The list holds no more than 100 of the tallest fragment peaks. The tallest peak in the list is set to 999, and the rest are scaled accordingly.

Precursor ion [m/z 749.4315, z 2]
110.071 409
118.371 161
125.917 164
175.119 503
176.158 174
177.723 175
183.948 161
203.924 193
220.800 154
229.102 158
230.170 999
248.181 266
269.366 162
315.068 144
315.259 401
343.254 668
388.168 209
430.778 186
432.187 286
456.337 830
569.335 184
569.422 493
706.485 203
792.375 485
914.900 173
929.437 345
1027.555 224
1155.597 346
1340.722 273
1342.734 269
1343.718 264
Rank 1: (tmt)-IIIHPGYNWR (99%)
Modifications: a TMT 6/10/11-plex tag on the N-terminus | Elemental formula: C69[13C]4H109N18[15N]O15 | Monoisotopic mass: 1496.8455 Da | Cleavages seen: 7 of 9 | Protein's organism: Oryctolagus cuniculus | Measured neutral mass: 1496.848 Da
What each peak is: imm H at 110.071, y1 at 175.119, intact tag at 230.170, a1 at 315.259, b1 at 343.254, b6^2 at 430.778, internal PGYN at 432.187, b2 at 456.337, b8^2 at 569.335, b3 at 569.422, b4 at 706.485, y6 at 792.375, y7 at 929.437, y9 at 1155.597

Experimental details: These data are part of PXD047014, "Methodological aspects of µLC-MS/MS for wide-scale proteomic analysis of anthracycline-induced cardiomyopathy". The sample derives from Oryctolagus cuniculus. Sample conditions: strain: New Zealand White; material: left ventricular myocardium; tmt channels: daunorubicin-treated and saline control, 3 animals each. Digestion protease: trypsin. Which instrument and fragmentation? Q Exactive and HCD.